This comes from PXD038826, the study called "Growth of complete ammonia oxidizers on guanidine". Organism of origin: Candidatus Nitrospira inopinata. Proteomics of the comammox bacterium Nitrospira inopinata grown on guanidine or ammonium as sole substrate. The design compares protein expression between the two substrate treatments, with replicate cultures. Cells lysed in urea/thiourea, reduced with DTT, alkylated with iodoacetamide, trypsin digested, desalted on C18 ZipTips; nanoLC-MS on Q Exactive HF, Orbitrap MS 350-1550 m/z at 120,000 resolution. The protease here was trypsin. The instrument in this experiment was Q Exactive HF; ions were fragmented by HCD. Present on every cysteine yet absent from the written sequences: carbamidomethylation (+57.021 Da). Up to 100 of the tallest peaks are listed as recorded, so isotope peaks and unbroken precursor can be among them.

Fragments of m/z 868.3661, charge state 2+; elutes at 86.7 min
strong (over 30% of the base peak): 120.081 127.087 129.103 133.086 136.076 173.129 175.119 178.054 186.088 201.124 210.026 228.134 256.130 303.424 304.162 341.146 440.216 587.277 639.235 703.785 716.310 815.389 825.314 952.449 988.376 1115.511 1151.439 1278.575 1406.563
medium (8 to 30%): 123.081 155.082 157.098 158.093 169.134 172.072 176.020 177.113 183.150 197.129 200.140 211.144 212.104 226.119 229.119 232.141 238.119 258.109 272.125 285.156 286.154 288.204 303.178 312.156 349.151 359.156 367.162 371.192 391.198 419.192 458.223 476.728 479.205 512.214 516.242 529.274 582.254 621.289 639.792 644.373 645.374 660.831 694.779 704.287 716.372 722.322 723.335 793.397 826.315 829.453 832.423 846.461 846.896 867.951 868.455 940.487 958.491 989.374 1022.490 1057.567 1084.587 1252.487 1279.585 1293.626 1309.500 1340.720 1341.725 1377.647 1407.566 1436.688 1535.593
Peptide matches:
1. SLEPGTYYWCSCGR - 0.99
Elemental formula: C75H106N20O24S2; Calculated monoisotopic mass: 1734.7130 Da; Explained intensity: 39%; Cleavages seen: 11 of 13; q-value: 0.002; Residues whose order the peaks leave open: S1-L2, S11-C12
Assignments:
m/z 136.08: immonium Y
m/z 158.09: y1-NH3
m/z 173.13: a2
m/z 175.12: y1
m/z 201.12: b2
m/z 232.14: y2
m/z 238.12: internal PGT-H2O
m/z 256.13: internal PGT
m/z 312.16: b3-H2O
m/z 419.19: internal PGTY
m/z 479.21: y4
m/z 582.25: internal PGTYY
m/z 639.24: y5
m/z 694.78: y11-H2O++
m/z 703.79: y11++
m/z 704.29: y11++ isotope
m/z 825.31: y6
m/z 826.32: y6 isotope
m/z 988.38: y7
m/z 989.37: y7 isotope
m/z 1151.44: y8
m/z 1252.49: y9
m/z 1309.50: y10
m/z 1406.56: y11
m/z 1407.57: y11 isotope
m/z 1535.59: y12